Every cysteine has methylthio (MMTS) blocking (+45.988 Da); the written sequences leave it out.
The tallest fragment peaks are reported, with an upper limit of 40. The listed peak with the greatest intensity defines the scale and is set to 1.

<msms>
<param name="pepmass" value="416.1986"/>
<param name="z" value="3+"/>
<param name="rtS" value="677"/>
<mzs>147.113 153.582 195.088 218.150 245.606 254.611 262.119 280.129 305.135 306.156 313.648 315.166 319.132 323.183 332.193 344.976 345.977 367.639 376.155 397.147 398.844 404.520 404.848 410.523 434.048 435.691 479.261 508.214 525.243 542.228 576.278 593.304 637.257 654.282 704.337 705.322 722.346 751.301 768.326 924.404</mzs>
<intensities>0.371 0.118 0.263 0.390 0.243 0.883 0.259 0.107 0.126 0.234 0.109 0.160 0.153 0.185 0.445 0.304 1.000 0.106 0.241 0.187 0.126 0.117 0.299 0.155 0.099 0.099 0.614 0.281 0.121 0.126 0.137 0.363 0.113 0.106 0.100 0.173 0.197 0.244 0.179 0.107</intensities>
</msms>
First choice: KGHSDENFNAK (confidence 0.99)
Molecular formula: C52H79N17O19
Theoretical neutral mass: 1245.5738 Da
Mass error: +0.1 ppm
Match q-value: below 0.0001
From protein: Probable helicase senataxin (Setx, A2AKX3)
Location: 1963-1973
Residues whose order the peaks leave open: K1-H3, S4-D5
Annotation: 147.113 -> y1+, 153.582 -> b3-NH3++, 195.088 -> GH internal, 218.150 -> y2+, 254.611 -> b5-NH3++, 262.119 -> NF internal, 306.156 -> b3-NH3+, 315.166 -> y3-NH3+, 319.132 -> b6-NH3++, 323.183 -> b3+, 332.193 -> y3+, 376.155 -> b7-NH3++, 397.147 -> GHSD internal, 410.523 -> p-NH3+++, 479.261 -> y4+, 508.214 -> b5-NH3+, 525.243 -> b5+, 542.228 -> b10-NH3++, 576.278 -> y5-NH3+, 593.304 -> y5+, 637.257 -> b6-NH3+, 654.282 -> b6+, 704.337 -> y6-H2O+, 705.322 -> y6-NH3+, 722.346 -> y6+, 751.301 -> b7-NH3+, 768.326 -> b7+, 924.404 -> y8+

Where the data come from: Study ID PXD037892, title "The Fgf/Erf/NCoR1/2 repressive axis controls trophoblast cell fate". The sample material stems from Mus musculus. Conditions of this sample: strain: TSGFP trophoblast stem cell line; material: trophoblast stem cells; genotype: Tbl1x-3xFlag overexpression; treatment: PD0325901; dose: 3 µM; extract: anti-FLAG co-immunoprecipitation of nuclear extract, on-bead digest; method: Orbitrap Fusion Lumos. The proteins were cleaved with trypsin. Fragmentation was done with HCD.